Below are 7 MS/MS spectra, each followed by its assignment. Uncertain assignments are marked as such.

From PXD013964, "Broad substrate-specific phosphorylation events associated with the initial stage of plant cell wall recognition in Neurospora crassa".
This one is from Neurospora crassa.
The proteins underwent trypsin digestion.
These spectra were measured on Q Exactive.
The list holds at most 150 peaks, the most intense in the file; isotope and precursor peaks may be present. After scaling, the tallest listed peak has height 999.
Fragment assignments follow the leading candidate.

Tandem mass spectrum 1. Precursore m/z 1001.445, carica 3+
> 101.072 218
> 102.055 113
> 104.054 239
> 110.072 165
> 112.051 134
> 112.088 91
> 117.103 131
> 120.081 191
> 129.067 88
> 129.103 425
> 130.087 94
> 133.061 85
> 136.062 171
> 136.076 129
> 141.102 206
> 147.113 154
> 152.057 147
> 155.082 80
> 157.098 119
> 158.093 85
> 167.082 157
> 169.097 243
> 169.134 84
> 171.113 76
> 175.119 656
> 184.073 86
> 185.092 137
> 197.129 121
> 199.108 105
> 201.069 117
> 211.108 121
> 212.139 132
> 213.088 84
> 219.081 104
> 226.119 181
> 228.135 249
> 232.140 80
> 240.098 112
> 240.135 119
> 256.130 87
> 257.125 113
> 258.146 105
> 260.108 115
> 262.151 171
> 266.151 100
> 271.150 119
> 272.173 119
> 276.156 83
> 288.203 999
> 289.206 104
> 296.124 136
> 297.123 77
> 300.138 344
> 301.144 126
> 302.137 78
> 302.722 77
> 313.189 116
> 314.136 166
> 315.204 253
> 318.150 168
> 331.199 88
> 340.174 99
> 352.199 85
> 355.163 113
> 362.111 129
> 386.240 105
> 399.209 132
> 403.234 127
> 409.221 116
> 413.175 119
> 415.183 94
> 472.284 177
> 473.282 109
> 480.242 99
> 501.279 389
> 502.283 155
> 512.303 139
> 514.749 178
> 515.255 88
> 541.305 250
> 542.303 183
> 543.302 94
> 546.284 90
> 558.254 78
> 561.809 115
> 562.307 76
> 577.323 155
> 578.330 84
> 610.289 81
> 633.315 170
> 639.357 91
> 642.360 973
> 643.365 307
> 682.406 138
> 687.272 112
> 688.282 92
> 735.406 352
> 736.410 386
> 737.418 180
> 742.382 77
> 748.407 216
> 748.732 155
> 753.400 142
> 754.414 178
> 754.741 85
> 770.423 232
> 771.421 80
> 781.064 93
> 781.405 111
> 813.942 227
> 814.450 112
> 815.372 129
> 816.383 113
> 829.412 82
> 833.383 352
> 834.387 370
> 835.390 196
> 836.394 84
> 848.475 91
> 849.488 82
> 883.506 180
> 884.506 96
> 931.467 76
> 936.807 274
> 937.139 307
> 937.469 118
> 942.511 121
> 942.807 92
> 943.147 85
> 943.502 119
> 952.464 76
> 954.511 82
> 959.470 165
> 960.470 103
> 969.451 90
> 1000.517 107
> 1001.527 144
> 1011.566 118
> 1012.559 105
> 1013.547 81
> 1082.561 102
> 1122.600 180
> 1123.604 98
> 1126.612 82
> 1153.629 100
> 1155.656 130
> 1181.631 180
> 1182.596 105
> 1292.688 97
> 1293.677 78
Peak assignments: 175.119 [y1], 262.151 [y2], 409.221 [y3], 546.284 [y4], 633.315 [y5], 959.470 [y8], 480.242 [y8 2+], 742.382 [b7], 829.412 [b8], 942.511 [b9], 1013.547 [b10], 158.093 [y1-NH3], 514.749 [y9-H3PO4 2+], 1082.561 [b11-H2O], 1181.631 [b12-H2O], 1182.596 [b12-NH3], 102.055 [a1], 101.072 [immonium Q], 110.072 [immonium H], 112.088 [immonium R-NH3], 120.081 [immonium F], 515.255 [y9-H3PO4 2+ M+1], 960.470 [y8 M+1]
Candidate sequences:
- ERGNTLASIASVPSNNPS[+79.9663]S[+79.9663]PTQSHFSR at M+1 - uncertain
- ERGNTLASIAS[+79.9663]VPSNNPSS[+79.9663]PTQSHFSR at M+1 - outside chance
- ERGNT[+79.9663]LASIASVPSNNPSS[+79.9663]PTQSHFSR at M+1 - outside chance
- ERGNTLASIAS[+79.9663]VPS[+79.9663]NNPSSPTQSHFSR at M+1 - outside chance
The site of the modification is ambiguous.
Measured neutral mass: 3001.313 Da (M+1 peak)

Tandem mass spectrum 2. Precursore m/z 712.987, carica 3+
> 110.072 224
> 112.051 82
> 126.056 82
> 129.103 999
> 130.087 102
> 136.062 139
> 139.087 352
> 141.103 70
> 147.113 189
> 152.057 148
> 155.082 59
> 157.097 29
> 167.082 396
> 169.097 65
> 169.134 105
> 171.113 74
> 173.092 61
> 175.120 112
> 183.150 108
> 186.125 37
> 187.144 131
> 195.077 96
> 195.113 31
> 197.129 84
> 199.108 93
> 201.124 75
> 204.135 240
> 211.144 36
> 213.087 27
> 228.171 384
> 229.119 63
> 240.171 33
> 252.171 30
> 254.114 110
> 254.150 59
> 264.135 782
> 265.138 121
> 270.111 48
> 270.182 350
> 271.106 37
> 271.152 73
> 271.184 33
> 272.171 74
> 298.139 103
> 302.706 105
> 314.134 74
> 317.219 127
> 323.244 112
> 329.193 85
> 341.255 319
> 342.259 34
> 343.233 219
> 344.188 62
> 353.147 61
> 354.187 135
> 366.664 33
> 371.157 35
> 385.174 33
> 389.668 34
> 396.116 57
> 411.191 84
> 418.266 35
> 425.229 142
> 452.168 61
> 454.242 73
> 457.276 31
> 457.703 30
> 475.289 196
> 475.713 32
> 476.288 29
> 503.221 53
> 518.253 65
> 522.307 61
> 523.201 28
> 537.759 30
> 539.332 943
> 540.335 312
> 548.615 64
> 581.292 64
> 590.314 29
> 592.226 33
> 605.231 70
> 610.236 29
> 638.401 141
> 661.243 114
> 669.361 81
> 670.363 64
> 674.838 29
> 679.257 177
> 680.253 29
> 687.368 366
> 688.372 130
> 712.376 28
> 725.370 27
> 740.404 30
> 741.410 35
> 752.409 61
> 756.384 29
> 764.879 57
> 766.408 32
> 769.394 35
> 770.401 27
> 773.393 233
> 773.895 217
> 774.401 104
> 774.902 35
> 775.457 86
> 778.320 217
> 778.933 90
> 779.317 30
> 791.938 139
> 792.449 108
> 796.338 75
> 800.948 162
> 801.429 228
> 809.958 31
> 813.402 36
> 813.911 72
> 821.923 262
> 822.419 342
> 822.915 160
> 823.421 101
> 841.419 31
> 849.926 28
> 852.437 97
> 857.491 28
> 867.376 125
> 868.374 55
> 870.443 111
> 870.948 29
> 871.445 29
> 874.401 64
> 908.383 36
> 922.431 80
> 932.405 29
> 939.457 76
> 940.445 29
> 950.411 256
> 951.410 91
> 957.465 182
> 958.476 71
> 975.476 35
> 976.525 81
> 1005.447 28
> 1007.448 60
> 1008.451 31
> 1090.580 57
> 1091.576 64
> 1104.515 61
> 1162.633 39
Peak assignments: 147.113 [y1], 204.135 [y2], 317.219 [y3], 418.266 [y4], 475.289 [y5], 590.314 [y6], 687.368 [y7], 344.188 [y7 2+], 271.152 [b2], 452.168 [b3], 523.201 [b4], 610.236 [b5], 796.338 [b7], 867.376 [b8], 129.103 [y1-H2O], 130.087 [y1-NH3], 186.125 [y2-H2O], 201.124 [y4-NH3 2+], 457.276 [y5-H2O], 669.361 [y7-H2O], 957.465 [y10-H3PO4], 354.187 [b3-H3PO4], 425.229 [b4-H3PO4], 592.226 [b5-H2O], 679.257 [b6-H2O], 778.320 [b7-H2O], 389.668 [b7-H2O 2+], 769.394 [b8-H3PO4], 870.443 [b9-H3PO4], 950.411 [b9-H2O], 475.713 [b9-H2O 2+], 270.111 [int(PDG)], 371.157 [int(PDGT)], 476.288 [y5 M+1], 670.363 [y7-H2O M+1], 688.372 [y7 M+1], 770.401 [b8-H3PO4 M+1], 779.317 [b7-H2O M+1], 868.374 [b8 M+1], 871.445 [b9-H3PO4 M+1], 951.410 [b9-H2O M+1], 958.476 [y10-H3PO4 M+1]
Candidate sequences:
- RNT[+79.9663]ASSVATLS[+79.9663]SNPDGTLGK at M+1 - uncertain
- RNT[+79.9663]ASSVAT[+79.9663]LSSNPDGTLGK at M+1 - uncertain
The site of the modification is ambiguous.
From protein: GTPase-activating protein GYP5 (NCU08499, Q7RUP0)
Measured neutral mass: 2135.939 Da (M+1 peak)

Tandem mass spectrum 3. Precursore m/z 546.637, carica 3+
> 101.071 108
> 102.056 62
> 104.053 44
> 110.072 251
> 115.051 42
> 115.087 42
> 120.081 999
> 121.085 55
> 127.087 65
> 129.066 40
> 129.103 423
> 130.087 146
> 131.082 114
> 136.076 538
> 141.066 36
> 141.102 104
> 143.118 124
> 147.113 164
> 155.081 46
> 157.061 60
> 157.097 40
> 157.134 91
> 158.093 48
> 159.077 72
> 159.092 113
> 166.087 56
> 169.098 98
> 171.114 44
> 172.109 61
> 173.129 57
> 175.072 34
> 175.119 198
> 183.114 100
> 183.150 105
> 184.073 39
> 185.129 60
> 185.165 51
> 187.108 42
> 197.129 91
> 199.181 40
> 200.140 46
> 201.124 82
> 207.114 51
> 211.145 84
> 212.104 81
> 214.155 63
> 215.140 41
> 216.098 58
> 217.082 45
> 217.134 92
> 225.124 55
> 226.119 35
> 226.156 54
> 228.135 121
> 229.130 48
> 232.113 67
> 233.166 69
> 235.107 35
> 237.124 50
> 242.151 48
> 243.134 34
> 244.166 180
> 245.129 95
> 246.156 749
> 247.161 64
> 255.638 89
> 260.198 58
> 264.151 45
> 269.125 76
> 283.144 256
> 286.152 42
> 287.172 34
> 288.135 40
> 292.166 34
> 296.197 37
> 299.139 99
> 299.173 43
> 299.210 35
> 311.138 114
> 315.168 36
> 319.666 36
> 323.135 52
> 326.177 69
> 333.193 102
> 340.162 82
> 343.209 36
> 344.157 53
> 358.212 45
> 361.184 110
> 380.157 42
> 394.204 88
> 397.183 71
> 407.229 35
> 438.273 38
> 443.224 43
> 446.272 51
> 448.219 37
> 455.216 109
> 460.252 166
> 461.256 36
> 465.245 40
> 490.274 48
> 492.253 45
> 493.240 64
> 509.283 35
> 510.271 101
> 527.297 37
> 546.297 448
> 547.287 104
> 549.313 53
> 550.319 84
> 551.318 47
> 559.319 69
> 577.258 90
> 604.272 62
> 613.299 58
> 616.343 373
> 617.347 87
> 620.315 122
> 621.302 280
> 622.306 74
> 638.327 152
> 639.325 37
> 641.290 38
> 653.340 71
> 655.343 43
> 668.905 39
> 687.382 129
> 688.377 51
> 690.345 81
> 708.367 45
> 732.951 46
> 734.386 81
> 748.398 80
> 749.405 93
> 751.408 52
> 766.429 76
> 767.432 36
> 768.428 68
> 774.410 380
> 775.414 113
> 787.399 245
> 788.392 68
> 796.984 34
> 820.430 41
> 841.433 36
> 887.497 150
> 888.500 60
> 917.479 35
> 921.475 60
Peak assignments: 246.156 [y2], 361.184 [y3], 460.252 [y4], 559.319 [y5], 616.343 [y6], 687.382 [y7], 774.410 [y8], 887.497 [y9], 242.151 [b2], 299.173 [b3], 510.271 [b5], 638.327 [b6], 751.408 [b7], 172.109 [y1-NH3], 229.130 [y2-NH3], 344.157 [y3-NH3], 443.224 [y4-NH3], 225.124 [b2-NH3], 492.253 [b5-H2O], 493.240 [b5-NH3], 620.315 [b6-H2O], 621.302 [b6-NH3], 734.386 [b7-NH3], 101.071 [a1], 214.155 [a2], 216.098 [int(SAG)], 228.135 [int(AGV)], 269.125 [int(GPN)], 315.168 [int(SAGV)], 340.162 [int(PNQ)], 397.183 [int(GPNQ)], 247.161 [y2 M+1], 461.256 [y4 M+1], 617.347 [y6 M+1], 622.306 [b6-NH3 M+1], 639.325 [b6 M+1], 775.414 [y8 M+1], 888.500 [y9 M+1]
Candidate sequences:
- QLGPNQILSAGVVDGR[+14.0157] - uncertain
- QLGPNQILSAGVVD[+14.0157]GR - outside chance
The site of the modification is ambiguous.
Measured neutral mass: 1636.889 Da

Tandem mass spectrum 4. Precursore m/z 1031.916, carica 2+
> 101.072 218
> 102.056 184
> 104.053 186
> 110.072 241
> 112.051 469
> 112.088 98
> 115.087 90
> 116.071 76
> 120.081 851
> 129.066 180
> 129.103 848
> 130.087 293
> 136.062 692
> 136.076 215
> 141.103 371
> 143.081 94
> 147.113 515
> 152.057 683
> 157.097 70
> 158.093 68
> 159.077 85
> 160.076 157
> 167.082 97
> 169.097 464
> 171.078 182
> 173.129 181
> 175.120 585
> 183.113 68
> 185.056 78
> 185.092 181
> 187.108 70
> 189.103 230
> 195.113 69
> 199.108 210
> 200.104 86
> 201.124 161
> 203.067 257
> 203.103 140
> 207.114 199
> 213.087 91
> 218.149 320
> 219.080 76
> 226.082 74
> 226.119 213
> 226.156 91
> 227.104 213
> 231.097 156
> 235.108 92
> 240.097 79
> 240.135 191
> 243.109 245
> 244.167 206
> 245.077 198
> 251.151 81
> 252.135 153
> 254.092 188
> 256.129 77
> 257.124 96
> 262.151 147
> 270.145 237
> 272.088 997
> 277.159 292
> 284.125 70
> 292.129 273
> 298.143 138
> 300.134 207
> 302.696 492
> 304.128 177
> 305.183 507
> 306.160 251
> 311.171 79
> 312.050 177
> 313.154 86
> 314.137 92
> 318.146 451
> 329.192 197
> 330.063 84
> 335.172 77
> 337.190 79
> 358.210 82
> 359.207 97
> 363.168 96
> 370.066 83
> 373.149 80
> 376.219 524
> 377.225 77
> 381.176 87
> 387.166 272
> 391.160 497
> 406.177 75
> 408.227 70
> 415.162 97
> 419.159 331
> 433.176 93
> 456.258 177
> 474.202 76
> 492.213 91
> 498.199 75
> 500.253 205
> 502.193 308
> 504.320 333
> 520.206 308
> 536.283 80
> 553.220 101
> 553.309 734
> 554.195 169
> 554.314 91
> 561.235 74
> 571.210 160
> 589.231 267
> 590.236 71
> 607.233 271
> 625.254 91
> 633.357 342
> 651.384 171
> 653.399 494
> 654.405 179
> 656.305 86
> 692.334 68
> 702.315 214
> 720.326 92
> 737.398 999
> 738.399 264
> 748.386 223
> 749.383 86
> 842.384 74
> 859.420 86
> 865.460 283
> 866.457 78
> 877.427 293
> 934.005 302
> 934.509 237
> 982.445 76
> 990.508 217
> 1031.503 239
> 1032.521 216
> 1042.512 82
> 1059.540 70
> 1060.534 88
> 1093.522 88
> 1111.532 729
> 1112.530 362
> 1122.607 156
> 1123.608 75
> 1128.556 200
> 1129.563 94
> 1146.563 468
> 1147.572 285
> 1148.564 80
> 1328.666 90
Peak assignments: 147.113 [y1], 218.149 [y2], 305.183 [y3], 376.219 [y4], 504.320 [y5], 633.357 [y6], 748.386 [y7], 877.427 [y8], 990.508 [y9], 203.067 [b2], 370.066 [b3], 129.103 [y1-H2O], 130.087 [y1-NH3], 201.124 [y2-NH3], 358.210 [y4-H2O], 859.420 [y8-H2O], 1059.540 [y10-H3PO4], 1146.563 [y11-H3PO4], 185.056 [b2-H2O], 272.088 [b3-H3PO4], 419.159 [b4-H3PO4], 520.206 [b5-H3PO4], 607.233 [b6-H3PO4], 720.326 [b7-H3PO4], 982.445 [precursor-H3PO4 2+], 102.056 [immonium E], 120.081 [immonium F], 377.225 [y4 M+1], 749.383 [y7 M+1], 1060.534 [y10-H3PO4 M+1], 1147.572 [y11-H3PO4 M+1]
Candidate sequences:
- SDS[+79.9663]FTSISS[+79.9663]IEDEKASAK at M+1 - outside chance
- SDSFT[+79.9663]SISS[+79.9663]IEDEKASAK at M+1 - outside chance
- SDSFTS[+79.9663]ISS[+79.9663]IEDEKASAK at M+1 - outside chance
- SDS[+79.9663]FTSIS[+79.9663]SIEDEKASAK at M+1 - outside chance
The site of the modification is ambiguous.
Measured neutral mass: 2061.817 Da (M+1 peak)

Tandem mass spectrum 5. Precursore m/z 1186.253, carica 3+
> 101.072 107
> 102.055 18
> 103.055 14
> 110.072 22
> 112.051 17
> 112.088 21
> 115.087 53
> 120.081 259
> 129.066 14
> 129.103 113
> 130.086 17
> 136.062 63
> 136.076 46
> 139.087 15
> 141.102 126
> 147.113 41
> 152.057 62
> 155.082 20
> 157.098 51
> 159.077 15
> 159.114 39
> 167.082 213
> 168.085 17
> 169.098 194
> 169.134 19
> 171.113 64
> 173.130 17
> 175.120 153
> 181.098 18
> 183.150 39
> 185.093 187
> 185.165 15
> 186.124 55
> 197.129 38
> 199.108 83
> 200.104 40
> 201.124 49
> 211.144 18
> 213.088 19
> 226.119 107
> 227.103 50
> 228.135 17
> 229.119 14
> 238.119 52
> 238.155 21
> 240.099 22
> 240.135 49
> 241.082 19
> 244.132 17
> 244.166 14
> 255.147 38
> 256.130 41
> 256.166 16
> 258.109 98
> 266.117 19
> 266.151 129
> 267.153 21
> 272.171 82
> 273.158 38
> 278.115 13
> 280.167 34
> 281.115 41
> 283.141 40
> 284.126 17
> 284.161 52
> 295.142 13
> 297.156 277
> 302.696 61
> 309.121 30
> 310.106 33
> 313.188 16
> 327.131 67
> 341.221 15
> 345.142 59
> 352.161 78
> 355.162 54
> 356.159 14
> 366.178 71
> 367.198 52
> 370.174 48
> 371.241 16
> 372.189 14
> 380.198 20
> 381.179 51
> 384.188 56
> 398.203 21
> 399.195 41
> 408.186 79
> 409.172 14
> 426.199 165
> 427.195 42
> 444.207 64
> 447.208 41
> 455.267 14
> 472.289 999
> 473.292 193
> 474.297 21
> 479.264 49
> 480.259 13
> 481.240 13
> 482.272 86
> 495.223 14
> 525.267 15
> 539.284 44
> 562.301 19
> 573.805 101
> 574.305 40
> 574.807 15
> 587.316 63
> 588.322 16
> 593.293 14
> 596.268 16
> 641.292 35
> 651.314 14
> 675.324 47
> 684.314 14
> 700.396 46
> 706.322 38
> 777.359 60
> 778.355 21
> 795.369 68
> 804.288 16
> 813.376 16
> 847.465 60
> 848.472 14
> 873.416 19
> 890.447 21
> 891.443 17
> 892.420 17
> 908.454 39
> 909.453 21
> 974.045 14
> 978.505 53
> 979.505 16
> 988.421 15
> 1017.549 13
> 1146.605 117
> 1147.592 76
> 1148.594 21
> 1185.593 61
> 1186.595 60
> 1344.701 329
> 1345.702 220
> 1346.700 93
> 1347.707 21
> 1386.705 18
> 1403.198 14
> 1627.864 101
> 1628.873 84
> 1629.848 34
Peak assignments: 175.120 [y1], 472.289 [y4], 587.316 [y5], 700.396 [y6], 847.465 [y7], 978.505 [y8], 525.267 [y9 2+], 1146.605 [y10], 573.805 [y10 2+], 1344.701 [y12], 1627.864 [y15], 258.109 [b2], 345.142 [b3], 444.207 [b4], 455.267 [y4-NH3], 228.135 [y4-NH3 2+], 481.240 [y8-NH3 2+], 240.099 [b2-H2O], 241.082 [b2-NH3], 327.131 [b3-H2O], 426.199 [b4-H2O], 651.314 [b6-H2O], 795.369 [b8-H3PO4], 892.420 [b9-H3PO4], 101.072 [a1], 141.102 [int(PA-CO)], 157.098 [int(SP-CO)], 167.082 [int(SP-H2O)], 169.098 [int(PA)], 169.134 [int(VP-CO)], 171.113 [int(PT-CO)], 173.130 [int(LS-CO)], 181.098 [int(PT-H2O)], 185.093 [int(SP)], 197.129 [int(VP)], 199.108 [int(PT)], 200.104 [int(QA)], 201.124 [int(LS)], 213.088 [int(DP)], 226.119 [int(PQ)], 227.103 [int(PE)], 229.119 [int(ID)], 238.119 [int(SPA-H2O)], 256.130 [int(SPA)], 266.151 [int(SVP-H2O)], 283.141 [int(PQG)], 284.161 [int(SVP)], 297.156 [int(PAQ)], 313.188 [int(QAI)], 355.162 [int(PEQ)], 367.198 [int(PTPA)], 384.188 [int(SPAQ)], 447.208 [int(PAMF)], 539.284 [int(PEQAI)], 102.055 [immonium E], 112.088 [immonium R-NH3], 120.081 [immonium F], 168.085 [int(SP-H2O) M+1], 267.153 [int(SVP-H2O) M+1], 473.292 [y4 M+1], 474.297 [y4 M+2], 574.305 [y10 2+ M+1], 574.807 [y10 2+ M+2], 588.322 [y5 M+1], 848.472 [y7 M+1], 979.505 [y8 M+1], 1345.702 [y12 M+1], 1346.700 [y12 M+2], 1347.707 [y12 M+3], 1628.873 [y15 M+1]
Candidate sequences:
- QESVPQGS[+79.9663]PEQAILSPAQPSVPTPAMFIDPSLR at M+2 - uncertain
- QESVPQGSPEQAILS[+79.9663]PAQPSVPTPAMFIDPSLR at M+2 - outside chance
The site of the modification is ambiguous.
From protein: Zn(2)-C6 fungal-type domain-containing protein (NCU02012, Q7SFM0)
Measured neutral mass: 3555.737 Da (M+2 peak)

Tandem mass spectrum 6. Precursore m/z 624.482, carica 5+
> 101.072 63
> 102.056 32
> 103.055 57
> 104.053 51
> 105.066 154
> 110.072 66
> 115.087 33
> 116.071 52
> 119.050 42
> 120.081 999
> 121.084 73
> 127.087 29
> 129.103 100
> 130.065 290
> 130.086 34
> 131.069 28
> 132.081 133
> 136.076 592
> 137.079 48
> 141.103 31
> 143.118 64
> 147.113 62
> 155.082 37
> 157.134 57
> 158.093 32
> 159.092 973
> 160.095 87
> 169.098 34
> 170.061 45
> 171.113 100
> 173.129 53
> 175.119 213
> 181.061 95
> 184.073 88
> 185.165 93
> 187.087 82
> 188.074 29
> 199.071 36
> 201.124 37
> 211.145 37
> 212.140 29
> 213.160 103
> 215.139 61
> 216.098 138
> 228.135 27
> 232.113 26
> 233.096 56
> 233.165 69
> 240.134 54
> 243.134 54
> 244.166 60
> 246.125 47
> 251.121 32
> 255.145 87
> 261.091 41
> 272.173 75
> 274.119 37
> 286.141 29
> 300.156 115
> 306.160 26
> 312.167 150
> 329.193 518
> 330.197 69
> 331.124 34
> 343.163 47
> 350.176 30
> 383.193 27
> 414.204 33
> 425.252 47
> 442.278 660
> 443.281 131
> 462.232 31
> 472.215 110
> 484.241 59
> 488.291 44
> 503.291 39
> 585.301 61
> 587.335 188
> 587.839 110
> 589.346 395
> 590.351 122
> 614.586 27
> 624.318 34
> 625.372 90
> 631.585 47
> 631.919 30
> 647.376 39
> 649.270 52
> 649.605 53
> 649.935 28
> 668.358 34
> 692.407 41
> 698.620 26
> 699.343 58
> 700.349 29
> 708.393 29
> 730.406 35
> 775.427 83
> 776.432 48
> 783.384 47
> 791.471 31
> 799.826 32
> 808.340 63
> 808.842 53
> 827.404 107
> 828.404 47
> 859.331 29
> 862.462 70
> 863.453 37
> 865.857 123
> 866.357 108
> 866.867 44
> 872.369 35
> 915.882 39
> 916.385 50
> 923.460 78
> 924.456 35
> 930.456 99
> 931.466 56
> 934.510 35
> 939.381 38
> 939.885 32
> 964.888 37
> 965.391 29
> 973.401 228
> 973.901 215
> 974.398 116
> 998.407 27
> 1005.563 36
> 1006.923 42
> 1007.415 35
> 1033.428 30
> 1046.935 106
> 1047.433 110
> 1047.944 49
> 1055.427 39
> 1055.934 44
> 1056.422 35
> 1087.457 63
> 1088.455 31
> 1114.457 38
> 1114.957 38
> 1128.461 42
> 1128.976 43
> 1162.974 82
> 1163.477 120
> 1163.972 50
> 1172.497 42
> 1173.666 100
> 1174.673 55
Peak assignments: 175.119 [y1], 272.173 [y2], 329.193 [y3], 442.278 [y4], 589.346 [y5], 775.427 [y6], 862.462 [y7], 216.098 [b2], 331.124 [b3], 1087.457 [b9], 915.882 [b15 2+], 973.401 [b16 2+], 649.270 [b16 3+], 1046.935 [b17 2+], 1128.461 [b18 2+], 158.093 [y1-NH3], 255.145 [y2-NH3], 312.167 [y3-NH3], 425.252 [y4-NH3], 199.071 [b2-NH3], 964.888 [b16-NH3 2+], 1162.974 [b19-H2O 2+], 127.087 [int(GP-CO)], 143.118 [int(LG-CO)], 155.082 [int(GP)], 171.113 [int(LG)], 228.135 [int(QV)], 246.125 [int(SW-CO)], 274.119 [int(SW)], 101.072 [immonium Q], 102.056 [immonium E], 110.072 [immonium H], 120.081 [immonium F], 136.076 [immonium Y], 159.092 [immonium W], 121.084 [immonium F M+1], 137.079 [immonium Y M+1], 160.095 [immonium W M+1], 330.197 [y3 M+1], 443.281 [y4 M+1], 590.351 [y5 M+1], 649.605 [b16 3+ M+1], 649.935 [b16 3+ M+2], 776.432 [y6 M+1], 916.385 [b15 2+ M+1], 965.391 [b16-NH3 2+ M+1], 973.901 [b16 2+ M+1], 974.398 [b16 2+ M+2], 1047.433 [b17 2+ M+1], 1047.944 [b17 2+ M+2], 1088.455 [b9 M+1], 1163.477 [b19-H2O 2+ M+1], 1163.972 [b19-H2O 2+ M+2]
Candidate sequences:
- SQDEEQVRDHYDRGDDFYSWFLGPR at M+1 - secure
PTMs: none
Calculated mass: 3116.3649 Da
Bond coverage: 13 of 24
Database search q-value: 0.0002
From protein: sphingolipid C(9)-methyltransferase (NCU07859, Q7SBV0)
Measured neutral mass: 3117.374 Da (M+1 peak)
Order not shown by the fragments: S1-Q2, E4-D9, H10-D15

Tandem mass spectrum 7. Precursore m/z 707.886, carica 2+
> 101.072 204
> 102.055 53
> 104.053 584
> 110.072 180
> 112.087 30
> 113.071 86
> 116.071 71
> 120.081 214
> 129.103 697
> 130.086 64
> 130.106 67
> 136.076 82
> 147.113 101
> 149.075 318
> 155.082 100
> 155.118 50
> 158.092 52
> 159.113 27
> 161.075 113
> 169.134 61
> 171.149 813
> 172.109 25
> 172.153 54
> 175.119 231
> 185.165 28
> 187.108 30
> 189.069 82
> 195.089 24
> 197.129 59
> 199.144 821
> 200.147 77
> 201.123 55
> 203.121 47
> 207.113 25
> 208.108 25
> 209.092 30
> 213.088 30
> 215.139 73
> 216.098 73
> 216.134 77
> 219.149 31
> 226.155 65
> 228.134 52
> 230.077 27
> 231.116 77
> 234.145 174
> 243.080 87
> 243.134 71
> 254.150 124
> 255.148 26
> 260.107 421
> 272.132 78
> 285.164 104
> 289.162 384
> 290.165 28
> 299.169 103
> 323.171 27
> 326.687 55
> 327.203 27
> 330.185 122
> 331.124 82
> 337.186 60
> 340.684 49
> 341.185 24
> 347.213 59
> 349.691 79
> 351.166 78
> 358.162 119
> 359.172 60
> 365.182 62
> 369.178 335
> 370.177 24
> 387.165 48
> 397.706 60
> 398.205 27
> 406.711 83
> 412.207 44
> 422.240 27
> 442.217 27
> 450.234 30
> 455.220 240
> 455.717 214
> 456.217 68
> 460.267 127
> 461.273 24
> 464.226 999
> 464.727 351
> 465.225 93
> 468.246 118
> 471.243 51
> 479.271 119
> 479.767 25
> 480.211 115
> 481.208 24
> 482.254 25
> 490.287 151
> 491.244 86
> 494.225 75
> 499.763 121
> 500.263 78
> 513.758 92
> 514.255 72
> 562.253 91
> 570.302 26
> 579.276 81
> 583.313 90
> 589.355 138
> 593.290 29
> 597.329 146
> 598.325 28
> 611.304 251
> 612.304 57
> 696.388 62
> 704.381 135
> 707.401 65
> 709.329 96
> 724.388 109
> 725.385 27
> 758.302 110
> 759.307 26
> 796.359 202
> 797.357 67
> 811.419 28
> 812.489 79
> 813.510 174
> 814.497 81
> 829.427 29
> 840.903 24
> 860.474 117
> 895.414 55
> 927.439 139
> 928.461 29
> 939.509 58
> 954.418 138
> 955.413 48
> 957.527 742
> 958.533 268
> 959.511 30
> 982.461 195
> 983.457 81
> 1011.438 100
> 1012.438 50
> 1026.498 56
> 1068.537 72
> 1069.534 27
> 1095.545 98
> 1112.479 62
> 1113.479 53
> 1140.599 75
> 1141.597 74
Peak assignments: 147.113 [y1], 234.145 [y2], 490.287 [y4], 589.355 [y5], 704.381 [y6], 860.474 [y8], 957.527 [y9], 479.271 [y9 2+], 199.144 [b2], 330.185 [b3], 1068.537 [b10], 129.103 [y1-H2O], 130.086 [y1-NH3], 216.134 [y2-H2O], 939.509 [y9-H2O], 171.149 [a2], 254.150 [int(PGV)], 358.162 [int(DVE[+14.0157])], 359.172 [int(VMQ)], 369.178 [int(PGVD)], 468.246 [int(PGVDV)], 471.243 [int(DVE[+14.0157]I)], 611.304 [int(PGVDVE[+14.0157])], 101.072 [immonium Q], 104.053 [immonium M], 130.106 [y1-H2O M+1], 172.153 [a2 M+1], 200.147 [b2 M+1], 612.304 [int(PGVDVE[+14.0157]) M+1], 958.533 [y9 M+1], 1069.534 [b10 M+1]
Candidate sequences:
- VVMQPGVDVE[+14.0157]ISK - probable
PTMs: methylation on E10
Calculated mass: 1413.7538 Da
Bond coverage: 10 of 12
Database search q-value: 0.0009
From protein: 60S ribosomal protein L9 (NCU02744, Q7SGA6)
Measured neutral mass: 1413.757 Da
Order not shown by the fragments: G6-V7